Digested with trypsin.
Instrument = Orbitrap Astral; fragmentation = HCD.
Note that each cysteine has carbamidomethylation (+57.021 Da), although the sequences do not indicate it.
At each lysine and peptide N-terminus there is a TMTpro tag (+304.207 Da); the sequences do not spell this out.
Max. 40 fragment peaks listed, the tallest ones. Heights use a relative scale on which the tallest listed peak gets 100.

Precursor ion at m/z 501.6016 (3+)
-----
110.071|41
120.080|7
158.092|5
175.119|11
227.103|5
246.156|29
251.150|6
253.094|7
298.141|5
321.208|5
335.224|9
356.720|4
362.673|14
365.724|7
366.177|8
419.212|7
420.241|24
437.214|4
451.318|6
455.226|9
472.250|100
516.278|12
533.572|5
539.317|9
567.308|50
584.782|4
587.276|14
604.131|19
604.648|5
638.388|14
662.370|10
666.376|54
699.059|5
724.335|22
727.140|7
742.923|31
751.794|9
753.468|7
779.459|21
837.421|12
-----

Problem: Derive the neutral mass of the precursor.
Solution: A neutral mass of 1501.783 Da follows from (m/z − 1.00728) × 3.

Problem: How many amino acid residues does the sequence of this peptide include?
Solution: It has 10 residues.

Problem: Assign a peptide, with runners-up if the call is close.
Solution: DFVLHDPEAR, 0.99

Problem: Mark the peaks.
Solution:
- immonium H, 110.071
- immonium F, 120.080
- y1-NH3, 158.092
- y1, 175.119
- internal-PE, 227.103
- y2, 246.156
- internal-LH, 251.150
- internal-HD, 253.094
- internal-PEA, 298.141
- y6^2+, 362.673
- internal-LHD, 366.177
- y7^2+, 419.212
- b1, 420.241
- y4-NH3, 455.226
- y4, 472.250
- b6^2+, 516.278
- a2, 539.317
- b2, 567.308
- y5, 587.276
- a3, 638.388
- b3, 666.376
- y6, 724.335
- b4, 779.459
- y7, 837.421

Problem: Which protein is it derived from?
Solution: Inactive dipeptidyl peptidase 10 (DPP10, Q8N608), residues 78 to 87.